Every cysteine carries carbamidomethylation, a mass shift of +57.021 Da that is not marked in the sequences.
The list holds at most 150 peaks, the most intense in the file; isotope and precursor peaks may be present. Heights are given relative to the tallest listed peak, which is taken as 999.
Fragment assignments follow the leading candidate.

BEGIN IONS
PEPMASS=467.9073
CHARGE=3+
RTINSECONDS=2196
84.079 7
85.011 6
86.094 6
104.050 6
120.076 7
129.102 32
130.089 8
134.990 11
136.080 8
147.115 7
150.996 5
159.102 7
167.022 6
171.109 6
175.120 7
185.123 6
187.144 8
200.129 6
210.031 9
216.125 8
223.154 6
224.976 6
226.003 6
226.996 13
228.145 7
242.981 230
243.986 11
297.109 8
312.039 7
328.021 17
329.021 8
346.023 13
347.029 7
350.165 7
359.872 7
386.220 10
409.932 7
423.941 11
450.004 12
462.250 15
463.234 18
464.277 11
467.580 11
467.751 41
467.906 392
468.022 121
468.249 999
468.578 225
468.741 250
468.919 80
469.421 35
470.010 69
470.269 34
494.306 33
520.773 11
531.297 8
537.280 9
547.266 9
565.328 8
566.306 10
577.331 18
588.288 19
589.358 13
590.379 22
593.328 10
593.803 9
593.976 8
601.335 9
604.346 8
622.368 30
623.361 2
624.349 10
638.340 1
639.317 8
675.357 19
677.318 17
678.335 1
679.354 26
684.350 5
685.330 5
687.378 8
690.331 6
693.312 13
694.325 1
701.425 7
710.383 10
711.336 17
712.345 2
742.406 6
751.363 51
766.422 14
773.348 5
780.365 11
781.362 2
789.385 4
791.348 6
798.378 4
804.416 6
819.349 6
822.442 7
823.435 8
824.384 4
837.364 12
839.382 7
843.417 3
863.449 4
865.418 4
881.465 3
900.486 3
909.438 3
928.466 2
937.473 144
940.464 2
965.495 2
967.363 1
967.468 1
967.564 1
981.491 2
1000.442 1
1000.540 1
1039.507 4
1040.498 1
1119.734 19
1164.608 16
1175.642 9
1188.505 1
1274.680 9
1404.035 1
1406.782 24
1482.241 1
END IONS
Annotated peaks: y1+ +K = 147.115 | y4+ +PHL = 494.306 | y6+ +GA = 622.368 | y8+ +GS = 766.422 | y9+ +D = 881.465 | y11+ +GT = 1039.507 | y12++ +F = 593.803 | b7+ = 693.312 | b8+ +S = 780.365 | b9+ +G = 837.364 | y1-H2O+ = 129.102 | y9-H2O+ = 863.449 | b9-H2O+ = 819.349 | prec+++ = 467.906 | imm(L/I) = 86.094 | b8+ isotope = 781.362
First choice: SKFGTDGSGAPHLK
Certainty: probable, 90%
Calculated monoisotopic mass: 1400.7048 Da
Intensity explained: 16%
Backbone bonds with an ion: 9 of 13
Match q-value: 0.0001
Observed mass: 1400.700 Da
Stretches of unproven order: S1-K2, G4-T5, P11-L13

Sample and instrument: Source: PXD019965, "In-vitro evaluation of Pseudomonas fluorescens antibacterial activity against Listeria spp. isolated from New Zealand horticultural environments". Sampled organism(s): Pseudomonas fluorescens. Cultures grown 24 h in BHI broth, pelleted; whole-cell lysates urea-denatured, cysteines alkylated with iodoacetamide, trypsin digested; nanoLC-MS/MS on TripleTOF 6600 with information-dependent acquisition, ProteinPilot search against UniProt P. fluorescens. Cleaved with trypsin. The mass spectrometer used for acquisition was TripleTOF 6600.